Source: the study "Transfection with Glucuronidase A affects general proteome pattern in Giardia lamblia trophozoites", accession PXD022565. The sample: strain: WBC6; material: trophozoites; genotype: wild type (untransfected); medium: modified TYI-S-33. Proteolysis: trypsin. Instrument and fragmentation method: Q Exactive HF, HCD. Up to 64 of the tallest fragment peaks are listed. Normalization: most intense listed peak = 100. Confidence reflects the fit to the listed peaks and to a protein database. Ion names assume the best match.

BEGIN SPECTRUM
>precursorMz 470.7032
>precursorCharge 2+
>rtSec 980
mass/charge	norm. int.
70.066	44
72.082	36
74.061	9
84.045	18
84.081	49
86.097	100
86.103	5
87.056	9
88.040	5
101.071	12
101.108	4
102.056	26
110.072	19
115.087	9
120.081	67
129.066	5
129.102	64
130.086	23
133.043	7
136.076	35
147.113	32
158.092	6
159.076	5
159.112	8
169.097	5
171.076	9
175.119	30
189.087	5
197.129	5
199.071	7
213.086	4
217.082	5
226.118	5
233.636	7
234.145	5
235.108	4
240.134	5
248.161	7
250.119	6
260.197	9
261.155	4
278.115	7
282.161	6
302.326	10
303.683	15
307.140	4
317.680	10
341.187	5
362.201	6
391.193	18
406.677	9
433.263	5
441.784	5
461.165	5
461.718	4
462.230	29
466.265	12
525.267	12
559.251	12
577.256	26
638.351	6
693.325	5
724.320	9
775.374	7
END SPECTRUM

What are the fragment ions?
84.05	imm(E-H2O)
88.04	imm(D)
102.06	a1
120.08	imm(F)
158.09	y1-NH3
175.12	y1
189.09	a2
199.07	b2-H2O
217.08	b2
391.19	y3
461.17	b4-H2O
462.23	y4
559.25	y5-H2O
577.26	y5
724.32	y6

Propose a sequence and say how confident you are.
#1 ESFDASER, 0.99

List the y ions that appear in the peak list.
y1, y3, y4, y5 and y6.

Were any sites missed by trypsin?
Missed sites: 0.

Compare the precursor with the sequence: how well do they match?
The mass error is -1.6 ppm, as the calculated m/z is 470.7040.

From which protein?
Gamma giardin (QR46_3560, A0A132NQX6), residues 217 to 224.